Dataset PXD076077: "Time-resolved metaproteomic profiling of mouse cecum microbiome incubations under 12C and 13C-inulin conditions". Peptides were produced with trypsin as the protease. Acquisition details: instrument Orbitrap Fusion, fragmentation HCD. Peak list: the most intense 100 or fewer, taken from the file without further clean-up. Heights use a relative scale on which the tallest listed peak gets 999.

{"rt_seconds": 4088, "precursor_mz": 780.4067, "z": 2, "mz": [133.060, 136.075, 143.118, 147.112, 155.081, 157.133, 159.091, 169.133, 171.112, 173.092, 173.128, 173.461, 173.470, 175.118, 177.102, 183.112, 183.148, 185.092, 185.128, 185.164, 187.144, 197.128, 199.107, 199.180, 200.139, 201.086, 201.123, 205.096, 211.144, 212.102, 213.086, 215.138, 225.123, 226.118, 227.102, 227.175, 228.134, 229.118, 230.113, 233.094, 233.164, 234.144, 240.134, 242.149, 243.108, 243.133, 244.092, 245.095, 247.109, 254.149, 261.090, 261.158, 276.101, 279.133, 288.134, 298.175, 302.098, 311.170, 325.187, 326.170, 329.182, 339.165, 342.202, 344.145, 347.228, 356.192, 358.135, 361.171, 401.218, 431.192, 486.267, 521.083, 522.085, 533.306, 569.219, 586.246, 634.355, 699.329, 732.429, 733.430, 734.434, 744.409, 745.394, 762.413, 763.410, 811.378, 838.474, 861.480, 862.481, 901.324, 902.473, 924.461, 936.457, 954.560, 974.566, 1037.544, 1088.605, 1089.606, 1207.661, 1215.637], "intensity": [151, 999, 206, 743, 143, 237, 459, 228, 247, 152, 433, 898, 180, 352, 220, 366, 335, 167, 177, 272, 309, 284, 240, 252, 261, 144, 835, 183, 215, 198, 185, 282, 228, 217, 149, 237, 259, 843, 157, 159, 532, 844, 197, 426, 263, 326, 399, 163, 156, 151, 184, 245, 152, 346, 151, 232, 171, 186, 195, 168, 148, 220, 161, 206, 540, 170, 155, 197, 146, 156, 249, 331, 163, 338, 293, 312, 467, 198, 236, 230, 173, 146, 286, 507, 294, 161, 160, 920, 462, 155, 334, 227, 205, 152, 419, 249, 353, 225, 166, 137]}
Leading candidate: LDDQNLVQTWLSK
Estimated confidence: 99%
Elemental formula: C69H110N18O23 | Calculated monoisotopic mass: 1558.7991 Da | Precursor mass error: -0.2 ppm | Precursor neutral mass: 1558.799 Da
Assignments: 147.112 [y1], 234.144 [y2], 347.228 [y3], 533.306 [y4], 634.355 [y5], 762.413 [y6], 861.480 [y7], 974.566 [y8], 1088.605 [y9], 229.118 [b2], 344.145 [b3], 586.246 [b5], 699.329 [b6], 744.409 [y6-H2O], 569.219 [b5-NH3], 201.123 [a2], 311.170 [VQT-H2O internal], 329.182 [VQT internal], 356.192 [QNL internal], 358.135 [DQN internal], 401.218 [TWL internal], 159.091 [Imm-W], 763.410 [y6 13C], 862.481 [y7 13C], 1089.606 [y9 13C]